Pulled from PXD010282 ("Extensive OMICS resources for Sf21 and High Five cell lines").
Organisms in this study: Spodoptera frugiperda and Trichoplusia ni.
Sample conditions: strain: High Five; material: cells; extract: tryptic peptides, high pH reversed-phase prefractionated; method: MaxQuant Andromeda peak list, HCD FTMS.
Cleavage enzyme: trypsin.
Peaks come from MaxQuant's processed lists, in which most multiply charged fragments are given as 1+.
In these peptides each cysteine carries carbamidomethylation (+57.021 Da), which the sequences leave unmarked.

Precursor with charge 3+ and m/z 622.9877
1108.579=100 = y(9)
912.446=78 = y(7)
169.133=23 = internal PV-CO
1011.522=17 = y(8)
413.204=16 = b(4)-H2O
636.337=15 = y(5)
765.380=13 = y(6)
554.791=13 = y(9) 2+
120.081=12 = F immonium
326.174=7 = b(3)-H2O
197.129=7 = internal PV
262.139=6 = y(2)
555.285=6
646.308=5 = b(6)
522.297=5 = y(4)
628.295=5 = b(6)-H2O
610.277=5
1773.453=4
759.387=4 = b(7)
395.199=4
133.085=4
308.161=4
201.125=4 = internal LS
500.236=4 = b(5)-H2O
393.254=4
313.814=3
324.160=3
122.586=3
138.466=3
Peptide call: ETLSSQLPVFENFLDK (0.99)
PTMs: none | Calculated monoisotopic mass: 1865.9411 Da | Mass error: +0.1 ppm | Bond coverage: 8 of 15 | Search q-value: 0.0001 | Precursor neutral mass: 1865.941 Da | Order not shown by the fragments: E1-Q6, F13-L14, D15-K16